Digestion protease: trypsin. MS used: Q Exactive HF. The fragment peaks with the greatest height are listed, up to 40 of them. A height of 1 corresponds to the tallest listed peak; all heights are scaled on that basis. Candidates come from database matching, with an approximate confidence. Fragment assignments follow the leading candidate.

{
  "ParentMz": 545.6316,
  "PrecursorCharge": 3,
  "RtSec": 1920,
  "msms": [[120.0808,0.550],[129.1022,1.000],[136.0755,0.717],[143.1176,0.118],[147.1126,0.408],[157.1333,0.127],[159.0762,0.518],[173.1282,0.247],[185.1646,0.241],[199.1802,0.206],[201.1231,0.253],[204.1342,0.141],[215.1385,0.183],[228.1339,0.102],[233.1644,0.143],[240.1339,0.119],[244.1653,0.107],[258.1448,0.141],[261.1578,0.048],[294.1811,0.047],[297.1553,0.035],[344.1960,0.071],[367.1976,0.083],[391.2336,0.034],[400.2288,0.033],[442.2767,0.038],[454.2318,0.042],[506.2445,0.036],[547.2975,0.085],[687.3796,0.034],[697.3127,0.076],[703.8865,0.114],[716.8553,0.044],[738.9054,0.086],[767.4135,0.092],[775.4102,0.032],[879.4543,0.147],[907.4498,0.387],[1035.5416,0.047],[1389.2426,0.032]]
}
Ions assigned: 129.1022 (y1-H2O), 136.0755 (immonium Y), 147.1126 (y1), 159.0762 (b2), 204.1342 (y2), 240.1339 (int GSL-H2O), 258.1448 (int GSL), 367.1976 (y3), 454.2318 (y8++), 697.3127 (y6), 738.9054 (y14++), 767.4135 (y15++), 907.4498 (y8), 1035.5416 (y9)
Putative peptide: TGAGSLLKPLNSEYGK (prob. 0.99)
Modified residues: none
Chemical formula: C72H119N19O24
Calculated mass: 1633.8675 Da
Share of listed intensity explained: 55%
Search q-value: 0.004
Order taken from the database: A3-L7, P9-L10, N11-E13